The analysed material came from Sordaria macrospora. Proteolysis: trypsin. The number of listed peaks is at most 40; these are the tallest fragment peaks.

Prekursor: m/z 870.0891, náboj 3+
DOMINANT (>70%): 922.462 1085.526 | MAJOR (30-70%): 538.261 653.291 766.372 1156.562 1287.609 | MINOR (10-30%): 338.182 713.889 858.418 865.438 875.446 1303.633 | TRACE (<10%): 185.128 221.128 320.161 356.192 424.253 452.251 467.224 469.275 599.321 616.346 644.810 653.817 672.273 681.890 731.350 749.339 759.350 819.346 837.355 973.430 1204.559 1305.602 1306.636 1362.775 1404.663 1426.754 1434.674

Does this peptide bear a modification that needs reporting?
Yes, namely carbamidomethylation on C7.

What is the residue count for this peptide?
Its length is 24 residues.

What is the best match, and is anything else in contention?
LAGNLFC(cam)VGSGQTFAYGVLDAEYR (99%)

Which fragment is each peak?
{"y8": 922.46, "y9": 1085.53, "y6": 766.37, "y10": 1156.56, "y5": 653.29, "y4": 538.26, "b13-H2O": 1287.61, "y2": 338.18, "y7": 865.44, "y11": 1303.63, "b8": 875.45, "b8-NH3": 858.42, "y12": 1404.66, "b6": 616.35, "b4": 356.19, "b5-NH3": 452.25, "b6-NH3": 599.32, "b5": 469.28, "b14-H2O": 1434.67, "internal-TFA": 320.16, "b7-NH3": 759.35, "y6-NH3": 749.34, "y3": 467.22, "b2": 185.13}

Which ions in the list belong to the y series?
y2, y3, y4, y5, y6, y7, y8, y9, y10, y11 and y12.

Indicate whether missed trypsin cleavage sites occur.
No site was missed.